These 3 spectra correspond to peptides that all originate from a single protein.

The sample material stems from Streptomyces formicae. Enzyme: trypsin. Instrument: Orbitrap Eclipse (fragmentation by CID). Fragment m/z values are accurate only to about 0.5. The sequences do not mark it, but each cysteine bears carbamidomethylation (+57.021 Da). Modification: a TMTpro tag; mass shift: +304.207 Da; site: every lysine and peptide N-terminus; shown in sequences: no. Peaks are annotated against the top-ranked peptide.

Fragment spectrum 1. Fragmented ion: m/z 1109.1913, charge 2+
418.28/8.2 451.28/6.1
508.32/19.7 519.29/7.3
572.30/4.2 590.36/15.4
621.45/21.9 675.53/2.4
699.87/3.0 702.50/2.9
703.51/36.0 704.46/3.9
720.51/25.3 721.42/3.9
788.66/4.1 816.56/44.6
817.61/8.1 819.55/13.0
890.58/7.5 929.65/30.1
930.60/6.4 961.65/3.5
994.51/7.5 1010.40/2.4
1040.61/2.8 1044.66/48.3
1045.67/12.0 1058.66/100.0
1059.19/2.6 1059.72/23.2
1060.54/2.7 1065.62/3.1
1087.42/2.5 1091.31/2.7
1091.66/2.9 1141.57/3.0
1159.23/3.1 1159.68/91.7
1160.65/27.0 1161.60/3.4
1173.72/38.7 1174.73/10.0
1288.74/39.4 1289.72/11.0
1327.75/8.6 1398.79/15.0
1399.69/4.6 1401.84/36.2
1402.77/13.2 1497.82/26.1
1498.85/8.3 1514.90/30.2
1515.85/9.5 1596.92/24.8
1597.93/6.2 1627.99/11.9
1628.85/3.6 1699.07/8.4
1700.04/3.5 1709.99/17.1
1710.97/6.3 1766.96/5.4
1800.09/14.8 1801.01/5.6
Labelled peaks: y1 = 451.28, y2 = 508.32, y3 = 621.45, y4 = 720.51, y5 = 819.55, y6 = 890.58, y7 = 961.65, y8 = 1058.66, y9 = 1173.72, y10 = 1288.74, y11 = 1401.84, y12 = 1514.90, y13 = 1627.99, y14 = 1699.07, y15 = 1800.09, b1 = 418.28, b2 = 519.29, b3 = 590.36, b4 = 703.51, b5 = 816.56, b6 = 929.65, b7 = 1044.66, b8 = 1159.68, b10 = 1327.75, b11 = 1398.79, b12 = 1497.82, b13 = 1596.92, b14 = 1709.99, b15 = 1766.96, y4-H2O = 702.50, y8-H2O = 1040.61, b3-H2O = 572.30, b8-H2O = 1141.57, a4 = 675.53, a5 = 788.66, b4 isotope = 704.46, y4 isotope = 721.42, b5 isotope = 817.61, b6 isotope = 930.60, b7 isotope = 1045.67, b8 isotope = 1160.65, y9 isotope = 1174.73, y10 isotope = 1289.72, b11 isotope = 1399.69, y11 isotope = 1402.77, b12 isotope = 1498.85, y12 isotope = 1515.85, b13 isotope = 1597.93, y13 isotope = 1628.85, y14 isotope = 1700.04, b14 isotope = 1710.97, y15 isotope = 1801.01
Interpretation: LTALLLDDPAAVVLGK
How sure: 99%

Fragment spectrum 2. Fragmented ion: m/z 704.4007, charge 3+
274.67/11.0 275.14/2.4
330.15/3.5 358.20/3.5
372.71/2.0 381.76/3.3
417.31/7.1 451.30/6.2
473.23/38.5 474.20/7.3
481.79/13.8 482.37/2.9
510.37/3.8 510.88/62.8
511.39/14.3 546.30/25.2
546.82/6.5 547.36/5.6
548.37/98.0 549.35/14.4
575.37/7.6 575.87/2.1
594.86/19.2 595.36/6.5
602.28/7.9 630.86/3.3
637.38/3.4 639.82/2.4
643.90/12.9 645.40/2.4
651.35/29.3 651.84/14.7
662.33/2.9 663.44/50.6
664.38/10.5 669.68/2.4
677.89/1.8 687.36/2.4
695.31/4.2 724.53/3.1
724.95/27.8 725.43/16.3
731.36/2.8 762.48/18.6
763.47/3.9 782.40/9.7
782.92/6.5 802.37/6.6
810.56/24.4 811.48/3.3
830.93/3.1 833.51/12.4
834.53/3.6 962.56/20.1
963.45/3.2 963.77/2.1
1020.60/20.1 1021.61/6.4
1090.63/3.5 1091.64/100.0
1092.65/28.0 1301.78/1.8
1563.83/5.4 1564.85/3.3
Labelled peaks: y1 = 451.30, y2 = 548.37, y2^2+ = 274.67, y4 = 810.56, y6 = 1020.60, y6^2+ = 510.88, y7^2+ = 575.37, y8^2+ = 639.82, b5 = 762.48, b6 = 833.51, b7 = 962.56, b7^2+ = 481.79, b8 = 1091.64, b8^2+ = 546.30, b9^2+ = 594.86, b10 = 1301.78, b10^2+ = 651.35, b12 = 1563.83, b12^2+ = 782.40, b13^2+ = 830.93, y8-H2O^2+ = 630.86, b2-H2O or b7-H2O^2+ = 473.23, y3 or b4 = 663.44, y10^2+ or b11^2+ = 724.95, y2 isotope = 549.35, b5 isotope = 763.47, y4 isotope = 811.48, b6 isotope = 834.53, b7 isotope = 963.45, y6 isotope = 1021.61, b8 isotope = 1092.65, b12 isotope = 1564.85
Interpretation: VSATVAEEPLFDPK
How sure: 99%

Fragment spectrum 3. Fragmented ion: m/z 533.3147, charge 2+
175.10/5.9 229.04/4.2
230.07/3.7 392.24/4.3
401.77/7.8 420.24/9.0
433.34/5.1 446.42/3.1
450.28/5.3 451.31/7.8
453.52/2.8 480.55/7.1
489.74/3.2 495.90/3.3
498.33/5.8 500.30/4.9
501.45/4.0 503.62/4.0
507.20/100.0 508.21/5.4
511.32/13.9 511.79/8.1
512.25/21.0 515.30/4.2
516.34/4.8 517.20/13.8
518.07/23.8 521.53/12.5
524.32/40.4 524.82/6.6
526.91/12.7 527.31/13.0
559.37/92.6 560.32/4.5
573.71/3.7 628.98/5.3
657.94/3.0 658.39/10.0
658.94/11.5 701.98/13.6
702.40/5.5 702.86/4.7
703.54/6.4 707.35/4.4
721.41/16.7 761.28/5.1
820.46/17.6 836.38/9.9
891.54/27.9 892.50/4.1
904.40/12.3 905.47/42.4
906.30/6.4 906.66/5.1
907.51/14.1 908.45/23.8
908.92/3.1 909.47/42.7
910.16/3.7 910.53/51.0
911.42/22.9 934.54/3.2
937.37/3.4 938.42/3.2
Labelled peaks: y1 = 175.10, y5 = 559.37, b1 = 392.24, b2 = 507.20, b4 = 721.41, b5 = 820.46, b6 = 891.54, y2-NH3 = 229.04, precursor-H2O^2+ = 524.32, b2 isotope = 508.21, y5 isotope = 560.32, b6 isotope = 892.50
Interpretation: SDLTVAR
How sure: 95%

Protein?
Dimethylglycine oxidase (KY5_1140, A0A291Q3R3).

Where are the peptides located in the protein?
SDLTVAR (550-556), LTALLLDDPAAVVLGK (734-749), VSATVAEEPLFDPK (798-811).

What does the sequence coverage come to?
5% (37 of 817 residues).